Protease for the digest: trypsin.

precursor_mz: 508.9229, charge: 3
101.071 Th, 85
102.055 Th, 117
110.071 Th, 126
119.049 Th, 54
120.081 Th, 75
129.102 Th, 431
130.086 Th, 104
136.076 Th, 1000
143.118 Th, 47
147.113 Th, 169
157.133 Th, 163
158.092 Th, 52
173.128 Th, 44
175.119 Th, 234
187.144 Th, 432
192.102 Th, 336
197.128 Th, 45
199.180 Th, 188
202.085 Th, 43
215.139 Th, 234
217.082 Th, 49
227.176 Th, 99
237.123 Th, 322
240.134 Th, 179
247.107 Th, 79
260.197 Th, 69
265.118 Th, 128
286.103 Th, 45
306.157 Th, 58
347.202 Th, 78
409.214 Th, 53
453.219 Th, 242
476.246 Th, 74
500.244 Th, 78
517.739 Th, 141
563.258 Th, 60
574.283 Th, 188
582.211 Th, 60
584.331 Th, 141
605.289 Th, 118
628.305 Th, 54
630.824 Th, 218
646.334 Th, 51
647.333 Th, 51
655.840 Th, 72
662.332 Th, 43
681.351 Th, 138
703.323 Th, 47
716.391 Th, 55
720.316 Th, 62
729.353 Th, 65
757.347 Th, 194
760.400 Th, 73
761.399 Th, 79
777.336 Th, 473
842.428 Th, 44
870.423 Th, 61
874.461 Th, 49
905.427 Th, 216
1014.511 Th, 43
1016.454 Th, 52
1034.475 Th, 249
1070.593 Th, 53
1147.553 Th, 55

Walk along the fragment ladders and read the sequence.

The neutral mass calculated from the precursor m/z 508.9229 and charge 3+ is 1523.747 Da.

We read the y series from the C-terminus, starting from water plus a proton (19.018):
y1 175.119: +156.101 = R
y3 347.202: +172.083 = a gap that may be A + T (this step gives no order)
y4 476.246: +129.044 = E
y5 605.289: +129.043 = E
y6 720.316: +115.027 = D
y7 777.336: +57.020 = G
y8 905.427: +128.091 = K
y9 1034.475: +129.048 = E
y10 1147.553: +113.078 = L/I
Last y -> MH+ (whole peptide): 377.20 = unidentified residues

Combined: (377.20 Da)LEKGDEE(172.083 Da)R. These steps give only the mass of each gap. Any L could be I.

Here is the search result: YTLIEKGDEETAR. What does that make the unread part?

377.20 Da is YTL, whose residues add up to 377.195.
172.083 Da is TA, whose residues add up to 172.085.
Peptide mass: 1523.747 Da (calculated).

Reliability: 99%
Annotated peaks: 136.076 imm(Y); 777.336 y7; 187.144 internal TL-CO; 237.123 a2; 1034.475 y9; 453.219 y8 2+; 175.119 y1; 215.139 internal TL; 630.824 y11 2+; 905.427 y8; 199.180 internal LI-CO; 574.283 y10 2+; 517.739 y9 2+; 681.351 y12 2+; 265.118 b2; 605.289 y5; 102.055 imm(E); 227.176 internal LI; 247.107 b2-H2O; 347.202 y3; 476.246 y4; 720.316 y6; 1147.553 y10; 1016.454 y9-H2O; 158.092 y1-NH3; 197.128 internal TL-H2O